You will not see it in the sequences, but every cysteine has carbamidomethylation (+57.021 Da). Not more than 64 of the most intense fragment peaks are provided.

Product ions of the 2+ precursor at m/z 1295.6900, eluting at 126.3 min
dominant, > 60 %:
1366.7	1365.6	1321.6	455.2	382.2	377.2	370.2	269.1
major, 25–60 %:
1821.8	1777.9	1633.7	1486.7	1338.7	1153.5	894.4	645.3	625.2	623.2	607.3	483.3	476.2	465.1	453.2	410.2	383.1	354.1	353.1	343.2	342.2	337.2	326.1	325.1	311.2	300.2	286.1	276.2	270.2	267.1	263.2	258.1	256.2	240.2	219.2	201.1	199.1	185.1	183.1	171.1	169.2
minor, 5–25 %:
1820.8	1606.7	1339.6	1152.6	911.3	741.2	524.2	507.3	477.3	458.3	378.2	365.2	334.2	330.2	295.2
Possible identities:
#1 TPGNIAAIRPMKDGVIADFFVTEK - 99%
Modifications: none; Formula: C117H188N30O34S; Matched intensity: 37%; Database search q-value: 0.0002; Protein: Cell shape-determining protein MreB (mreB, P0A9X4); Location: 66-89; Species: Escherichia coli; Precursor neutral mass: 2589.365 Da; Residues whose order the peaks leave open: T1-P2, I8-R9, P10-D13, G14-D18, E23-K24
Ions assigned:
- a2, 171.1
- b2, 199.1
- b3, 256.2
- y2, 276.2
- a4, 342.2
- b4-17, 353.1
- b4, 370.2
- y3, 377.2
- y3 iso1, 378.2
- y4-18, 458.3
- b5-18, 465.1
- y4, 476.2
- b5, 483.3
- b7-18, 607.3
- y5, 623.2
- b7, 625.2
- b9, 894.4
- b13, 1365.6
- b13 iso1, 1366.7
- b18, 1820.8

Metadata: Sample origin: Escherichia coli. Experimental condition: material: cells. The proteins were cleaved with trypsin. The mass spectrometer was Orbitrap Fusion Lumos. The fragment scans are low resolution (about ±0.5 m/z).